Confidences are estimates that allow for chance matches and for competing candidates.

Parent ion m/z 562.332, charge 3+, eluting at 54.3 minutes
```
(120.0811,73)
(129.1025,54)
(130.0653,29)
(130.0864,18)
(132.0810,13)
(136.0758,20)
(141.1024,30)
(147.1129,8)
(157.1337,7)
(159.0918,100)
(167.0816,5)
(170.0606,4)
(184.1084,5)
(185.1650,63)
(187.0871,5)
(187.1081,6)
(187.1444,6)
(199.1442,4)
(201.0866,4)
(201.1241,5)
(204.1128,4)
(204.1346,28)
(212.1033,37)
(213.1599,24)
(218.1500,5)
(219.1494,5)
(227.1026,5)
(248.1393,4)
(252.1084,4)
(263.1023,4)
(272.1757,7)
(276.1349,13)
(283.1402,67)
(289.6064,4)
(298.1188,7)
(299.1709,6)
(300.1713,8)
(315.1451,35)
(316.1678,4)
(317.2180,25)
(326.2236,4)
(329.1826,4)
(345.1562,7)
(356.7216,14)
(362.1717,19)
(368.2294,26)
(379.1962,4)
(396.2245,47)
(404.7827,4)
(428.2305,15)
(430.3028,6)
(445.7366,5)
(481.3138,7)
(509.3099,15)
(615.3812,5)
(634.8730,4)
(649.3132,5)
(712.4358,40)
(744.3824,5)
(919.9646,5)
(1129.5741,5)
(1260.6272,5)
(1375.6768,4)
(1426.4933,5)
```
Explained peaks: 147.1129 y1 +K; 204.1346 y2 +G; 317.2180 y3 +I; 430.3028 y4 +I; 615.3812 y6 +NA; 712.4358 y7 +P; 356.7216 y7 2+; 300.1713 b2 +IW; 428.2305 b3 +Q; 129.1025 y1-H2O; 130.0864 y1-NH3; 187.1081 y2-NH3; 272.1757 a2; 283.1402 PNA internal; 299.1709 NAI internal; 396.2245 LPNA internal; 509.3099 PNAII internal; 120.0811 imm(F); 159.0918 imm(W)
Plausible peptides:
1. IWQFSVVLPNAIIGK - 95%
Modified residues: none; Molecular formula: C82H129N19O19; Monoisotopic mass: 1683.9712 Da; Bond coverage: 8 of 14; Observed mass: 1683.974 Da; Order taken from the database: I1-W2, F4-L8, N10-A11

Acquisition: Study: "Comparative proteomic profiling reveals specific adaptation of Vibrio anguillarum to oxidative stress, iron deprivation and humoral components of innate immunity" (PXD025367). Sample origin: Vibrio anguillarum. Peptides were produced with trypsin as the protease. MS instrument: Q Exactive | fragmentation: HCD.